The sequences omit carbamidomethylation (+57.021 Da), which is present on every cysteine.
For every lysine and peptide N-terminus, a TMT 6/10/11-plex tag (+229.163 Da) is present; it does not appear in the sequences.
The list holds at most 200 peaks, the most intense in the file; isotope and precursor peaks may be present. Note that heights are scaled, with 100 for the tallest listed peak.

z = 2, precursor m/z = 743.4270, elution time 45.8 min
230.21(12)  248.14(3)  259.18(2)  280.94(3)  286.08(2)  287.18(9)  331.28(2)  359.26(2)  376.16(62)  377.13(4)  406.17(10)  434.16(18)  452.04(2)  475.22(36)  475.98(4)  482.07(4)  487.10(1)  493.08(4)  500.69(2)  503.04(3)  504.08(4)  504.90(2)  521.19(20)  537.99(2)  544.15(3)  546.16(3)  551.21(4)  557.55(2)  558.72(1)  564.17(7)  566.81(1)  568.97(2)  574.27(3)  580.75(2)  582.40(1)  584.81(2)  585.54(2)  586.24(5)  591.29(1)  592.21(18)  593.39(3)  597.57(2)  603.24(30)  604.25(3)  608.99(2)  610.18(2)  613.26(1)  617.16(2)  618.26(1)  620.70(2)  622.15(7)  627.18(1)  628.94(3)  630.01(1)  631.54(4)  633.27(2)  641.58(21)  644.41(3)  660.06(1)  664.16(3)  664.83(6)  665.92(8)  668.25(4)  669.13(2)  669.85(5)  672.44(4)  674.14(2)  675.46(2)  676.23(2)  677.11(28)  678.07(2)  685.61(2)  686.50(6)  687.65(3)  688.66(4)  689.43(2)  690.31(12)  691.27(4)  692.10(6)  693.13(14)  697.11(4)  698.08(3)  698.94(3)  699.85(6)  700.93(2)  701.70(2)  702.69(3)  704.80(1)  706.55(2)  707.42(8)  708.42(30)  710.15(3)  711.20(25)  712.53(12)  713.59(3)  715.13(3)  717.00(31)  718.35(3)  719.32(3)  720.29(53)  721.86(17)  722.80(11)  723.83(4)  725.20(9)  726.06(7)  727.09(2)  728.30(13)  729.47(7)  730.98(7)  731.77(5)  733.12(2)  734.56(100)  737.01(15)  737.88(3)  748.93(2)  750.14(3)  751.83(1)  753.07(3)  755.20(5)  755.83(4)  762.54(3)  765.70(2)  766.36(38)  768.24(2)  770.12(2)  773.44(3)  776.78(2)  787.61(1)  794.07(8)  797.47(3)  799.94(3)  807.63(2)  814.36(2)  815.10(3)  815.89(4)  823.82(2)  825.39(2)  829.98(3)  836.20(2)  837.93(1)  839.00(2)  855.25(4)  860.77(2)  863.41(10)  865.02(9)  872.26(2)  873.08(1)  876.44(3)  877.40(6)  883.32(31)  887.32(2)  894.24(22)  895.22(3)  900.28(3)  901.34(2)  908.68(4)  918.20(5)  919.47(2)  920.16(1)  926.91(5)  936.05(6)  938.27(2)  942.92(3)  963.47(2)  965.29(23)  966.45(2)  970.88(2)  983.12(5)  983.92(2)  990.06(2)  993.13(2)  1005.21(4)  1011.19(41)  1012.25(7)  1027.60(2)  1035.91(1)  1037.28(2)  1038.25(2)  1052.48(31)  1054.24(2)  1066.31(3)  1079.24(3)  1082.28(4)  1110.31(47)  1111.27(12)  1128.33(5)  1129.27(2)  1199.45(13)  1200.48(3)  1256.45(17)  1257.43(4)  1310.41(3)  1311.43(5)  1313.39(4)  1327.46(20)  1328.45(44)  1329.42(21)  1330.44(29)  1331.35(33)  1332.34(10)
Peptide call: GFSAQYQVK
Confidence: 99%
Modifications: only the fixed ones
Molecular formula: C63[13C]8H110N14[15N]2O18
Precursor mass error: +0.1 ppm
Share of listed intensity explained: 32%
Bonds covered: 8 of 8
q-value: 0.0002
Annotated peaks: 287.18 [b1] | 376.16 [y1] | 377.13 [y1 13C] | 406.17 [a2] | 434.16 [b2] | 475.22 [y2] | 521.19 [b3] | 574.27 [b4-H2O] | 586.24 [y3-NH3] | 592.21 [b4] | 593.39 [b4 13C] | 603.24 [y3] | 604.25 [y3 13C] | 720.29 [b5] | 734.56 [precursor-H2O^2] | 766.36 [y4] | 877.40 [y5-NH3] | 883.32 [b6] | 1052.48 [y7] | 1199.45 [y8] | 1200.48 [y8 13C]

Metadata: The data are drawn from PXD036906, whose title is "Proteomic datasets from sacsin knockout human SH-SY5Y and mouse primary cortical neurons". The sample was taken from Mus musculus. Protein cleavage by trypsin. Peptides were fragmented with CID. Fragment masses are of low resolution, good to about 0.5 m/z.